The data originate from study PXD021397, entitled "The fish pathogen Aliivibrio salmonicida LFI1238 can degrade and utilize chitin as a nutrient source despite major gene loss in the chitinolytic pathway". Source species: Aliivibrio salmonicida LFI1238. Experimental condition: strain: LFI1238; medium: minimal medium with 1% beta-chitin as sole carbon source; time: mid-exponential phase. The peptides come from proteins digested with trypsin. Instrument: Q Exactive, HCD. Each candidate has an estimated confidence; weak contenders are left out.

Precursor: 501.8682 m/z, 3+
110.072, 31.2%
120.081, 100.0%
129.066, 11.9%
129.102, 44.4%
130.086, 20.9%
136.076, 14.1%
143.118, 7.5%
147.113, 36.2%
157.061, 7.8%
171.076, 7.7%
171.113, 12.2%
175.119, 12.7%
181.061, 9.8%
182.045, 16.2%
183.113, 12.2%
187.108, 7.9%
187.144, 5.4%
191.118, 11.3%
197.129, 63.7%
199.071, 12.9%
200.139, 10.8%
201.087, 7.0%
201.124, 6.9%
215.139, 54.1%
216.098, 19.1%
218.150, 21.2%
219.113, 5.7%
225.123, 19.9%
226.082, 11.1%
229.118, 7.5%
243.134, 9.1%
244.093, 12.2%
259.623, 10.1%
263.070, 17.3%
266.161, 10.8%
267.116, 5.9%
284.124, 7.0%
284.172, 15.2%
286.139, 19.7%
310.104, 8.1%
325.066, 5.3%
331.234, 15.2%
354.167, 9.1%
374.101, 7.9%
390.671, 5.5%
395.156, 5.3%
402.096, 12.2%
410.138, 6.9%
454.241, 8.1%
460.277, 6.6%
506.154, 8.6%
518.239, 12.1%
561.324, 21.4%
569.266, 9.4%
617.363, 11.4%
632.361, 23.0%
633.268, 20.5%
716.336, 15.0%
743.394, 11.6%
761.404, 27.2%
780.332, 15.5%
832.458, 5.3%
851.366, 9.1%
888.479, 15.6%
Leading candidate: NEDM[Oxidation]FAFDSM[Oxidation]HK
Confidence: secure, 99%
Modifications: oxidation on M4 and oxidation on M10
Elemental formula: C63H90N16O23S2
Theoretical neutral mass: 1502.5806 Da
Mass error: +1.4 ppm
Intensity explained: 42%
Source protein: Outer membrane protein (VSAL_I1132, B6EJ86)
Protein positions: 29-40
Neutral mass: 1502.583 Da
Order taken from the database: N1-E2, D3-M4, S9-M10
Ions assigned: H immonium (110.07) | F immonium (120.08) | y1-H2O+ (129.10) | y1-NH3+ (130.09) | y1+ (147.11) | a2+ (216.10) | b2-H2O+ (226.08) | b2+ (244.09) | y4++ (259.62) | y2-H2O+ (266.16) | y2+ (284.17) | y6++ (390.67) | int. DM[Oxidation]F (410.14) | y4-CH4SO+ (454.24) | b4+ (506.15) | y4+ (518.24) | y5-CH4SO+ (569.27) | y5+ (633.27) | y6-CH4SO+ (716.34) | y6+ (780.33) | y7+ (851.37)